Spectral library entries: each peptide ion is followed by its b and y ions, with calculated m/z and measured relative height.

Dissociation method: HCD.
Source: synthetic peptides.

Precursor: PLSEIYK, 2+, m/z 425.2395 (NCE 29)
147.113 100 y1
211.144 66 b2
298.176 24 b3
310.176 40 y2
540.303 69 b5
552.303 23 y4
639.335 88 y5
752.419 62 y6

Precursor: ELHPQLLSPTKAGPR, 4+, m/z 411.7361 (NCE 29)
175.119 5 y1
242.813 10 y7+++
264.666 7 y5++
271.824 3 y8+++
272.172 4 y2
315.190 9 y6++
329.193 22 y3
363.716 100 y7++
380.193 7 b3
400.230 54 y4
407.233 90 y8++
416.240 1 b7++
422.251 3 y12+++
463.775 10 y9++
467.937 1 y13+++
520.317 6 y10++
528.325 35 y5
605.304 5 b5
629.373 39 y6
632.872 4 y12++
718.388 5 b6
726.426 22 y7
813.458 12 y8

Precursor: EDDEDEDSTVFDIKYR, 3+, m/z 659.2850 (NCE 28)
175.119 9 y1
233.642 1 y3++
245.077 50 b2
290.184 7 y4++
338.182 13 y2
347.698 5 y5++
360.104 19 b3
421.232 26 y6++
466.277 14 y3
470.766 17 y7++
489.146 4 b4
521.290 15 y8++
564.806 40 y9++
579.361 16 y4
604.173 4 b5
622.320 67 y10++
686.841 61 y11++
694.388 17 y5
744.354 100 y12++
808.876 21 y13++
841.457 38 y6
866.389 29 y14++
923.903 7 y15++
940.525 12 y7
1041.573 6 y8
1128.605 5 y9
1243.632 3 y10
1372.674 1 y11

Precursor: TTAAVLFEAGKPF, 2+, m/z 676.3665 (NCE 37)
166.086 3 y1
203.103 22 b2
263.139 100 y2
274.140 38 b3
345.177 53 b4
391.234 11 y3
444.245 13 b5
448.255 10 y4
519.293 11 y5
557.329 2 b6
648.335 6 y6
704.398 1 b7
795.404 10 y7
908.488 8 y8
1007.556 3 y9
1078.593 2 y10
1149.630 2 y11

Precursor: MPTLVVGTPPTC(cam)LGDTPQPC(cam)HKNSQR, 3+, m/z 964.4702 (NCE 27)
175.119 3 y1
229.101 15 b2
330.148 15 b3
390.210 3 y3
443.232 16 b4
504.252 4 y4
513.749 3 y8++
542.301 29 b5
626.304 5 y10++
641.369 14 b6
676.828 10 y11++
769.406 3 y6
799.438 7 b8
998.460 10 y17++
1026.490 17 y8
1046.986 100 y18++
1097.510 16 y19++
1126.021 55 y20++
1175.555 47 y21++
1225.089 18 y22++
1251.601 11 b23++
1251.601 11 y10
1281.631 3 y23++
1332.155 3 y24++
1352.649 11 y11

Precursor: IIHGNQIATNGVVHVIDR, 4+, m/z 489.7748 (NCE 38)
175.119 53 y1
227.175 3 b2
268.153 8 b5++
290.146 12 y2
320.182 42 y5++
332.182 7 b6++
364.234 29 b3
369.716 19 y6++
394.219 2 y11+++
403.230 39 y3
419.251 4 y7++
421.256 7 b4
447.761 18 y8++
502.298 62 y4
504.783 13 y9++
535.299 27 b5
555.307 14 y10++
560.299 5 b11++
590.825 10 y11++
639.357 97 y5
663.357 95 b6
738.426 100 y6
776.441 8 b7
777.431 3 b15++
837.494 12 y7
847.478 2 b8
894.516 30 y8
1008.559 16 y9
1109.606 2 y10

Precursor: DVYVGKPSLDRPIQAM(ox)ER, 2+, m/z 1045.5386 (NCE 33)
175.119 56 y1
215.103 14 b2
304.162 8 y2
378.166 82 b3
477.234 24 b4
534.256 11 b5
714.867 21 y12++
778.914 9 y13++
807.425 7 y14++
860.429 20 y7
893.961 7 b16++
938.491 7 y16++
959.520 8 b9
988.025 100 y17++
1016.531 51 y8
1074.547 58 b10
1230.648 11 b11
1428.726 6 y12
1915.958 8 b17

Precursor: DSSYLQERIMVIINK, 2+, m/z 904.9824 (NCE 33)
147.113 25 y1
261.156 100 y2
374.240 35 y3
487.324 25 y4
490.228 9 b8++
546.770 12 b9++
612.290 8 b10++
661.824 15 b11++
979.448 12 b8
1092.532 19 b9
1223.573 35 b10
1243.719 10 y10
1322.641 83 b11
1435.725 82 b12
1548.809 32 b13
1662.852 10 b14

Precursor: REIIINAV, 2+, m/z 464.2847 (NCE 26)
118.086 24 y1
189.123 26 y2
256.663 2 b4++
303.166 6 y3
313.205 11 b5++
370.227 12 b6++
399.235 13 b3
405.745 19 b7++
512.319 82 b4
625.403 64 b5
642.419 3 y6
739.446 100 b6
810.483 50 b7

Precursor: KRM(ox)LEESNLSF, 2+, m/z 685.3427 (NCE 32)
166.086 49 y1
253.118 71 y2
285.203 4 b2
337.686 4 b5++
366.202 4 y3
402.208 11 b6++
432.239 3 b3
445.724 14 b7++
502.745 100 b8++
559.287 52 b9++
602.803 36 b10++
674.365 19 b5
803.408 18 b6
890.440 14 b7
1004.483 50 b8
1117.567 14 b9
1204.599 3 b10

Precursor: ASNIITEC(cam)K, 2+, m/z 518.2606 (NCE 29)
147.113 2 y1
159.076 10 b2
273.119 30 b3
307.143 24 y2
386.203 15 b4
436.186 8 y3
439.226 1 y7++
482.742 1 y8++
499.287 2 b5
537.234 53 y4
650.318 100 y5
763.402 20 y6
877.445 18 y7
964.477 5 y8

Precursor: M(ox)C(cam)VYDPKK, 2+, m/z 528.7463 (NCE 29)
147.113 28 y1
275.208 3 y2
308.073 38 b2
372.261 100 y3
407.142 36 b3
455.229 4 y7++
570.205 5 b4
650.351 25 y5
685.232 23 b5
749.419 23 y6
909.450 13 y7